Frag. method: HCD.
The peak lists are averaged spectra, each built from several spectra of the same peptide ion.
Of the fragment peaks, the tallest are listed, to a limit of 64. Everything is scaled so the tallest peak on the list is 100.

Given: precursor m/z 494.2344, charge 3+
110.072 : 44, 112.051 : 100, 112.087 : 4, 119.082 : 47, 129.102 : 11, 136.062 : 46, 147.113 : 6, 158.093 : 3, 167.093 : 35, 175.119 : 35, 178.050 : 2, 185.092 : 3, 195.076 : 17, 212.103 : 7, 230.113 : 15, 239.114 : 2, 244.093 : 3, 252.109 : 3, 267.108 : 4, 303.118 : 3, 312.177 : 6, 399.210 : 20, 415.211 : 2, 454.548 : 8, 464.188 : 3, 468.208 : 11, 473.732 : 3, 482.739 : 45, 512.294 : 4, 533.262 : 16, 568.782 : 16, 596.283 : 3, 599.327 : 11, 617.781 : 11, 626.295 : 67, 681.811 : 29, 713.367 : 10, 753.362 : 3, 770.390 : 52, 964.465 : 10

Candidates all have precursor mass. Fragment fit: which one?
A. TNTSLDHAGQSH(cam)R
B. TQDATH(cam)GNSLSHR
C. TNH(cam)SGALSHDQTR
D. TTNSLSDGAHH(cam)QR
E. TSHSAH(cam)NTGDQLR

B, that is, TQDATH(cam)GNSLSHR. Match counts for b and y ions: 3 for A, 13 for B, 1 for C, 3 for D and 1 for E.

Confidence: almost certain, 99%
Fragment assignments: 626.30 = y11++; 770.39 = y7; 482.74 = y8++; 110.07 = H immonium; 175.12 = y1; 681.81 = y12-NH3++; 399.21 = y3; 568.78 = y10++; 533.26 = y9++; 230.11 = b2; 617.78 = y11-NH3++; 599.33 = y5; 964.47 = y8; 713.37 = y6; 212.10 = b2-H2O; 312.18 = y2; 512.29 = y4; 112.09 = R-NH3 immonium; 753.36 = y7-NH3; 158.09 = y1-NH3; 252.11 = int(H(cam)G); 244.09 = int(QD); 473.73 = y8-H2O++